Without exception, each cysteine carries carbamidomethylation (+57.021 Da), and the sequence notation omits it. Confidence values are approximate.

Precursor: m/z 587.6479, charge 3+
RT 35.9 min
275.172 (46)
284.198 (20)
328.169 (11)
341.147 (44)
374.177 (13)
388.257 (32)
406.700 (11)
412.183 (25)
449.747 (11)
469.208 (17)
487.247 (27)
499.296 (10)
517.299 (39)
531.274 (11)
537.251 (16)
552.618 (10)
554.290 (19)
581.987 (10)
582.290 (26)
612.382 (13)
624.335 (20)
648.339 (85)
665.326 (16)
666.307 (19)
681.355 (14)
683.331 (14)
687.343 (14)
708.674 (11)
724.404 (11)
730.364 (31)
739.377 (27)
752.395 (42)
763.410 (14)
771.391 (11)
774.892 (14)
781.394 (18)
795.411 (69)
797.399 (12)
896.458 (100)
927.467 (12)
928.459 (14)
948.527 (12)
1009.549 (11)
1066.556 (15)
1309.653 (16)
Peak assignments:
275.172 y3+ +AGK
388.257 y4+ +L
517.299 y5+ +E
648.339 y6+ +M
795.411 y7+ +F
896.458 y8+ +T
1009.549 y9+ +L
1066.556 y10+ +G
1309.653 y13+ +GDA
739.377 y15++ +PA
774.892 y16++ +A
284.198 b3+ +VLA
624.335 b7+
752.395 b9+ +AG
499.296 y5-H2O+
730.364 y15-H2O++
948.527 b11-H2O+
724.404 a9+
341.147 internal-PAGD
374.177 internal-MEL
412.183 internal-PAGDA
469.208 internal-PAGDAG
Sequence: VLAPAGDAGLTFMELAGK (99%)
Mods: none
Elemental formula: C79H129N19O24S
Calculated mass: 1759.9179 Da
Bonds covered: 12 of 17
From protein: Phytanoyl-CoA dioxygenase (MXAN_4531, Q1D3S4)
Residues: 167-184
Protein's organism: Myxococcus xanthus
Observed mass: 1759.922 Da
Stretches of unproven order: V1-L2, P4-A5, G6-D7, A16-K18

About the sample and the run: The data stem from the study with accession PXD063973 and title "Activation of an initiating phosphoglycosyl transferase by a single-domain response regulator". Derived from Myxococcus xanthus DK 1622. Sample details: strain: DK1622 background; material: cells. Proteins were cut into peptides with trypsin. Fragmentation: HCD; instrument: Orbitrap Exploris 480.